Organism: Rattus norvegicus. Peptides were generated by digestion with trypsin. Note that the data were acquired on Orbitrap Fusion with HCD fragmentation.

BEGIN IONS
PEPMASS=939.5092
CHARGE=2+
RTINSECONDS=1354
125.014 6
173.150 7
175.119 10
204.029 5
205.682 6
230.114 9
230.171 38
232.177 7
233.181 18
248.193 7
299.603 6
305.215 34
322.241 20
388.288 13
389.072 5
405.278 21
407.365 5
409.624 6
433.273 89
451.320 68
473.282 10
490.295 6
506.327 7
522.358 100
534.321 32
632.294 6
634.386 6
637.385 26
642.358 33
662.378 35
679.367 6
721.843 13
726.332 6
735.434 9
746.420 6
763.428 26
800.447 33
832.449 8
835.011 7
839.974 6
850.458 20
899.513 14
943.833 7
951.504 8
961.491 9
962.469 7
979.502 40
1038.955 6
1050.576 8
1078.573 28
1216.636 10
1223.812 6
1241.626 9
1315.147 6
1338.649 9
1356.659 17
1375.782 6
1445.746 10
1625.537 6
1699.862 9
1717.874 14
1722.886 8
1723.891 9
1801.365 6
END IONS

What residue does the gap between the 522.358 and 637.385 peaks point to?
The gap amounts to 115.027; the matching residue is aspartate (D) at residue mass 115.027.

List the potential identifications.
(tmtpro)-QTQTSEVYDAK(tmtpro) (0.99)

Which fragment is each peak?
y1 +K(tmtpro) 451.320, y2 +A 522.358, y3 +D 637.385, y4 +Y 800.447, y5 +V 899.513, y8 +TSE 1216.636, y10 +TQ 1445.746, b1 +(tmtpro)-Q 433.273, b2 +T 534.321, b3 +Q 662.378, b4 +T 763.428, b5 +S 850.458, b6 +E 979.502, b7 +V 1078.573, b8 +Y 1241.626, b9 +D 1356.659, b5-H2O 832.449, b6-H2O 961.491, b6-NH3 962.469, b9-H2O 1338.649, a1 405.278, a2 506.327, a3 634.386, a4 735.434, a6 951.504, a7 1050.576, int(TQ) 230.114, intact tag 305.215

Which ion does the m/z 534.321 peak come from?
Ion: b2. m/z: 534.321. Corresponds to the first 2 residues (QT), charge 1+.

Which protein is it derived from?
Pericentriolar material 1 (Pcm1, A0A8I5ZUW5), residues 1851 to 1861 (not unique: other genes encoding it, 1).